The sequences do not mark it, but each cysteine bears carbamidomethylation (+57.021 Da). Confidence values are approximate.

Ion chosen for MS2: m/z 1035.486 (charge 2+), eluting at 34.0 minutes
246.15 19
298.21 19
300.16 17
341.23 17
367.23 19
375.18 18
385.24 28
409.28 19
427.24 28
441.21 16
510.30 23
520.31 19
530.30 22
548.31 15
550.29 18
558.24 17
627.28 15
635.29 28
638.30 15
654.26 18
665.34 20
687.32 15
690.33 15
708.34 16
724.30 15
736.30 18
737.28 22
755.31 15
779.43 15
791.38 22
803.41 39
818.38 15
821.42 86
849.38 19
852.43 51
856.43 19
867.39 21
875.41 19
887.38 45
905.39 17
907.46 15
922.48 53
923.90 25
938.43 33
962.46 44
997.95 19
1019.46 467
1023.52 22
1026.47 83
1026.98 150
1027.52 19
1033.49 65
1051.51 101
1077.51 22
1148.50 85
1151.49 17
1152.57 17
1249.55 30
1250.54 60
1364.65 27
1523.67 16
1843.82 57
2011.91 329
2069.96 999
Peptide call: LIASYCLTEPGSGSDAAAMR
Est. probability: 0.90
Modified residues: only the fixed ones
Formula: C86H140N24O31S2
Share of listed intensity explained: 66%
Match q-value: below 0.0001
Taxon: Caulobacter vibrioides
Precursor neutral mass: 2068.957 Da
Termini: one end was not made by the enzyme
Order taken from the database: P10-R20
Assignments: precursor (2069.96); y(11) (1019.46); precursor-NH3^2+ (1026.98); b(9) (1051.51); b(7) (821.42); y(12) (1148.50); precursor-H2O^2+ (1026.47); b(9)-H2O (1033.49); y(18) (1843.82); b(8) (922.48); b(7)-H2O (803.41); y(13) (1249.55); b(4) (385.24); b(5)-H2O (530.30); a(9) (1023.52); b(3) (298.21); b(4)-H2O (367.23); a(5) (520.31); y(10)-NH3 (905.39); b(6) (708.34); b(6)-H2O (690.33); b(5) (548.31)

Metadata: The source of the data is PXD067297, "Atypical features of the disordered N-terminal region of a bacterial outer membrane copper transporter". The origin of the sample is Caulobacter vibrioides NA1000. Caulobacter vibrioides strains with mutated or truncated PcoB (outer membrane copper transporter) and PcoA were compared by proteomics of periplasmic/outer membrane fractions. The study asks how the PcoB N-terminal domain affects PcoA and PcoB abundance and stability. Sample details: strain: NA1000; medium: PYE. The protein sample was treated with trypsin for digestion. Source instrument: timsTOF Pro.